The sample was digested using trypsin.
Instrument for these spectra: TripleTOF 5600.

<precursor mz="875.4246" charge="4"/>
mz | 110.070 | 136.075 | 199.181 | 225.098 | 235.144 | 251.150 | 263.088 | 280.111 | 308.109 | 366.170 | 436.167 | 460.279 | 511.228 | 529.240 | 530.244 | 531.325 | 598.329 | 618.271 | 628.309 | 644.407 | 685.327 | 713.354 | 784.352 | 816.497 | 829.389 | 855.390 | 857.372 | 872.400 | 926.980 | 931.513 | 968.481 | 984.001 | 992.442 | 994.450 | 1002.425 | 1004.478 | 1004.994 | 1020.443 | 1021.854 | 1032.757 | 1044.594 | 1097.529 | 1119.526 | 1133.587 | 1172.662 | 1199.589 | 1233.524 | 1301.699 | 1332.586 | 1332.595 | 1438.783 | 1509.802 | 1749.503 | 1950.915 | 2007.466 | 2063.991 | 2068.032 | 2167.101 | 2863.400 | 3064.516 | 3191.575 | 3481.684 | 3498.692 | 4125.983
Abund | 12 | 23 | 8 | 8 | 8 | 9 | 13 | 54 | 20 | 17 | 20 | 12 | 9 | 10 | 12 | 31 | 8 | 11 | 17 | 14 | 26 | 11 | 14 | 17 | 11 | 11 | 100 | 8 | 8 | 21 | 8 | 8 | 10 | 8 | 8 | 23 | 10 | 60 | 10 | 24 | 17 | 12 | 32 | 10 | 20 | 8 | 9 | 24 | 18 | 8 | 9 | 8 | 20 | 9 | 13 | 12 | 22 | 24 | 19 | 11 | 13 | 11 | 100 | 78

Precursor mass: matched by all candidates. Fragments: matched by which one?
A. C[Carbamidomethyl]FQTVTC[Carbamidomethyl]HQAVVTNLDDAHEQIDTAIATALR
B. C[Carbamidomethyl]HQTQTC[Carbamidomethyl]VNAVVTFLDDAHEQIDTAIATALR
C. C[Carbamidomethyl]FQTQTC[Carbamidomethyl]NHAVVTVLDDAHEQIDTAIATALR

A
Totals of matched b and y ions: 22 for A, 11 for B and 15 for C.

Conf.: confident, 99%
Annotated peaks:
imm(H)	110.070
a2	280.111
b2	308.109
b3	436.167
y4	460.279
y5	531.325
b5-H2O	618.271
y6	644.407
y8	816.497
y17(2+)	926.980
y9	931.513
y18(2+)	984.001
y28(3+)	1021.854
y10	1044.594
y21(2+)	1133.587
y11	1172.662
b10	1233.524
y12	1301.699
b11	1332.586
y13	1438.783
y14	1509.802
y19	2068.032
y20	2167.101
y26	2863.400
y29	3191.575
prec	3498.692